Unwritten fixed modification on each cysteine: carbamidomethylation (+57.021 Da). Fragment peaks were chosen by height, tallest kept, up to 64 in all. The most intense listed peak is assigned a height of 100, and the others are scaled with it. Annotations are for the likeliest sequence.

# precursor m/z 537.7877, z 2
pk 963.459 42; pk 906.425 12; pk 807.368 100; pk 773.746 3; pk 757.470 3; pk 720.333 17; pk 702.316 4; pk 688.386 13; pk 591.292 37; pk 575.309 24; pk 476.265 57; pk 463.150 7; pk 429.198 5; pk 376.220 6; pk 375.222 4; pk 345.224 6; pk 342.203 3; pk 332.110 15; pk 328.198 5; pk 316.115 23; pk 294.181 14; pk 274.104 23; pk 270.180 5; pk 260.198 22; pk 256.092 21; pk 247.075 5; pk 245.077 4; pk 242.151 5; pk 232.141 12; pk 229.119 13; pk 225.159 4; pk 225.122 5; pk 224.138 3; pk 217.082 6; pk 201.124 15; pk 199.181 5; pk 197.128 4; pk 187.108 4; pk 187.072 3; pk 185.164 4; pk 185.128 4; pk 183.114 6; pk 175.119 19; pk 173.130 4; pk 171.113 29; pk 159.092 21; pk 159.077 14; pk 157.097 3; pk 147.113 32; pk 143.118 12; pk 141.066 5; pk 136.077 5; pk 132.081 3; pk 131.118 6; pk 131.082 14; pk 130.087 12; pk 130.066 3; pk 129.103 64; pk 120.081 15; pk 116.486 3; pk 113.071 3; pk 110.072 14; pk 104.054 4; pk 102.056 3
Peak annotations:
E immonium 102.056
y1-H2O 129.103
y1-NH3 130.087
a2 131.082
b2-H2O 141.066
y1 147.113
b2 159.077
b3-H2O 256.092
y2 260.198
b3 274.104
internal AED 316.115
internal DLI 342.203
y3 375.222
internal IAED 429.198
y5 575.309
y6 688.386
Top candidate: ASDLIAEDLK
Confidence: 0.99
Modified residues: none; Calculated mass: 1073.5605 Da; Explained intensity: 33%; Backbone bonds with an ion: 7 of 9; From protein: Fatty acid synthase subunit beta (cel-2, V5IMJ4); Position in protein: 447-456; Protein's organism: Neurospora crassa; Measured neutral mass: 1073.561 Da

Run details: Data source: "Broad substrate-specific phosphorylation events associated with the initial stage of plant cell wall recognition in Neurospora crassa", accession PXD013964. The material is from Neurospora crassa. Sample conditions: strain: FGSC 2489; genotype: wild type; medium: Vogel's salts, pre-grown on 2% sucrose; treatment: D-galacturonic acid + L-rhamnose; dose: 1 mM each; time: 2 minute. Digestion: trypsin. The peptides were measured on Q Exactive.